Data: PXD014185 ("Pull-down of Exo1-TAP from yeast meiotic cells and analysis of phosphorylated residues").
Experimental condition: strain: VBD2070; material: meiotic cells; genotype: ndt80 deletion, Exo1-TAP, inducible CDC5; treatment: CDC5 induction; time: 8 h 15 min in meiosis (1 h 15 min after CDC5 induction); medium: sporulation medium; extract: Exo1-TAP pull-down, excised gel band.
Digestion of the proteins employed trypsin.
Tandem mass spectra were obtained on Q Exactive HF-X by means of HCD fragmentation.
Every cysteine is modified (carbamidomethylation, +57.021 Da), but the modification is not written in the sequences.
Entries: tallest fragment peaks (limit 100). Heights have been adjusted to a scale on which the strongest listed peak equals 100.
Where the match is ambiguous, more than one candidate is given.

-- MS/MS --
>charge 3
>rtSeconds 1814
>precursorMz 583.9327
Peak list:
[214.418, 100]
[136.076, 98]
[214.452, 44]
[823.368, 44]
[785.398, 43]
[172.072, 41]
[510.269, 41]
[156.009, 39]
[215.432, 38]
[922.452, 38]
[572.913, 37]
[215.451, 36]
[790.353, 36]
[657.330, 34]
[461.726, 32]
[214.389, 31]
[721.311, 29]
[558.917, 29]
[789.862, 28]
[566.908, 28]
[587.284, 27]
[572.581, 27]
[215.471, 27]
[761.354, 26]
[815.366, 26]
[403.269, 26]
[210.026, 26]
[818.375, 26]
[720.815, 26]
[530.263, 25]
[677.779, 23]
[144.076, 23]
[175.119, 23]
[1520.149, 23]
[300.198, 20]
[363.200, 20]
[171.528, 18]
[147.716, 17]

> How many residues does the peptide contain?
The peptide has 15 residues.

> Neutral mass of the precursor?
A neutral mass of 1748.776 Da follows from (m/z − 1.00728) × 3.

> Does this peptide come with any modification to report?
No, none to report.

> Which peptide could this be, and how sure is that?
NGGSNFNHHQFFSTR - near certain

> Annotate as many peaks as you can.
a2	144.076
b2	172.072
y1	175.119
y3	363.200
y7^2	461.726
y4	510.269
y8^2	530.263
y9^2	587.284
y5	657.330
y12^2	761.354
y6	785.398
y13^2	789.862
y14^2	818.375
y7	922.452